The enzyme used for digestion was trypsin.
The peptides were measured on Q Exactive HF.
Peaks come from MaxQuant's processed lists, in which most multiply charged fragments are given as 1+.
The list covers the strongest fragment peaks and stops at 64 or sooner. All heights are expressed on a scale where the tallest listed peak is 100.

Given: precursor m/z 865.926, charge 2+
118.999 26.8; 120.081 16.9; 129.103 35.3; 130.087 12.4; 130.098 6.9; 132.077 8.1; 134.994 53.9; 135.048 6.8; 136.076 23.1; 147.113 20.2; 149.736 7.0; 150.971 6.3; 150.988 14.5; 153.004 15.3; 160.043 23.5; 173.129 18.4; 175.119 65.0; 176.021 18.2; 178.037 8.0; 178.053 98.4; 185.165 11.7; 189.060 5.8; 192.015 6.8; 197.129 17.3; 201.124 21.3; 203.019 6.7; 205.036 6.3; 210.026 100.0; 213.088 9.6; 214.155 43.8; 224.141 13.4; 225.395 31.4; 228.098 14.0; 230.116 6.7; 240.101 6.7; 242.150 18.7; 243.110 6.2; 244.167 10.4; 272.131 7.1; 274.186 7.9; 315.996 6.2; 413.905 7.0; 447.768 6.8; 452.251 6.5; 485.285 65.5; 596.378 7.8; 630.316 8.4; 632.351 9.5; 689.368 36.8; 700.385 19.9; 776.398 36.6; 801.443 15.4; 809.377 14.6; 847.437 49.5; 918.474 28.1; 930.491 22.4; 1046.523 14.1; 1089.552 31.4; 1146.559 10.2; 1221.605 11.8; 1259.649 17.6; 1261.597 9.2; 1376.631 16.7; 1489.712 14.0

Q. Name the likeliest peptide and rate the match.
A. QIIDDTDETPSELVR (firm, 99%)

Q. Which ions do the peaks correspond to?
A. {"y1": 175.119, "a2": 214.155, "y8": 930.491, "y6": 700.385, "b2": 242.150, "y12": 1376.631, "y7": 801.443, "y13": 1489.712, "b2-H2O": 224.141, "y10": 1146.559, "y11": 1261.597, "y2": 274.186, "b4-H2O": 452.251}

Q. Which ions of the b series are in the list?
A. b2.

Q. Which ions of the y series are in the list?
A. y1, y2, y6, y7, y8, y10, y11, y12 and y13.

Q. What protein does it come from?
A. ATP-dependent DNA helicase HMI1, mitochondrial (HMI1, Q12039, Saccharomyces cerevisiae), residues 296 to 310.

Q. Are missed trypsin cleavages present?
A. None were missed.